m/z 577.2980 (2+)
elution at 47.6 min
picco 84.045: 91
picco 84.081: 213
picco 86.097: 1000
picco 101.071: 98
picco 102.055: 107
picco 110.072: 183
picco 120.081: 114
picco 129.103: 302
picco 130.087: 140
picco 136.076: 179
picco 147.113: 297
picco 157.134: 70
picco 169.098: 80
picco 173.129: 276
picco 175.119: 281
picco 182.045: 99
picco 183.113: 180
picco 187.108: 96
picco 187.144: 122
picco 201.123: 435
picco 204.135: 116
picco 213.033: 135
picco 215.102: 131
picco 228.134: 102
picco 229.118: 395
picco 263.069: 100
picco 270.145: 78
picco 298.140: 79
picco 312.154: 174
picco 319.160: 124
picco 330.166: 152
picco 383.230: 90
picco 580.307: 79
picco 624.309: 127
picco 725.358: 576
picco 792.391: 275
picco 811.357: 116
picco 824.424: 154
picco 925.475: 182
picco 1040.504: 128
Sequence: LDTVTNTAYR
Match probability: 99%
PTMs: none | Chemical formula: C49H80N14O18 | Theoretical neutral mass: 1152.5775 Da | Cleavages seen: 6 of 9 | Protein's organism: Caenorhabditis elegans
What each peak is: 175.12 = y1, 624.31 = y5, 725.36 = y6, 824.42 = y7, 925.48 = y8, 1040.50 = y9, 229.12 = b2, 330.17 = b3, 312.15 = b3-H2O, 201.12 = a2, 86.10 = imm L/I, 136.08 = imm Y

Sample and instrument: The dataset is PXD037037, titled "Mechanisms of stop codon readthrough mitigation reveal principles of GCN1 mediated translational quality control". Organisms in this study: Caenorhabditis elegans and Homo sapiens. The sample was digested using trypsin. The instrument was Q Exactive HF, and the fragmentation method was HCD.